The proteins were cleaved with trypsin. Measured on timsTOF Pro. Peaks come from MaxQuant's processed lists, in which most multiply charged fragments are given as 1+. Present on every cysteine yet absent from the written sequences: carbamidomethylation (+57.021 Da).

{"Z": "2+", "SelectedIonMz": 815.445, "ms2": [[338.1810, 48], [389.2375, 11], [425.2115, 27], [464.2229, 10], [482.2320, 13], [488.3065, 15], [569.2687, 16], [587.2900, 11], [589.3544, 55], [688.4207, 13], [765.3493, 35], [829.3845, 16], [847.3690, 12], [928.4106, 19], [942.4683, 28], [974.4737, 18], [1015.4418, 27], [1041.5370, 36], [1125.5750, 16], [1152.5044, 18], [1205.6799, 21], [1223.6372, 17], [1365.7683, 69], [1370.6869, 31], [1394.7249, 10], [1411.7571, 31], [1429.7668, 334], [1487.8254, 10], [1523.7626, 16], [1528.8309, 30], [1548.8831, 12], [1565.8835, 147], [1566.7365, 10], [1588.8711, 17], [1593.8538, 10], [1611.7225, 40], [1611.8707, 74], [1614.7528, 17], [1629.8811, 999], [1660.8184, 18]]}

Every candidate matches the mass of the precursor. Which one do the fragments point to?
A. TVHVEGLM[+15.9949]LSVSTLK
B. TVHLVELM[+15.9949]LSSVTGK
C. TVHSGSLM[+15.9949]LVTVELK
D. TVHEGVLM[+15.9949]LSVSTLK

Result: C, TVHSGSLM[+15.9949]LVTVELK. Count of matched b and y ions: 4 for A, 3 for B, 15 for C and 4 for D.

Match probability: 0.99
Assignments: 389.2375 y3; 488.3065 y4; 589.3544 y5; 688.4207 y6; 1205.6799 y11; 1429.7668 y13; 1528.8309 y14; 338.1810 b3; 425.2115 b4; 482.2320 b5; 569.2687 b6; 829.3845 b8; 942.4683 b9; 1041.5370 b10; 1370.6869 b13; 1365.7683 y13-64; 1411.7571 y13-18; 464.2229 b5-18; 1223.6372 b12-18; 1629.8811 precursor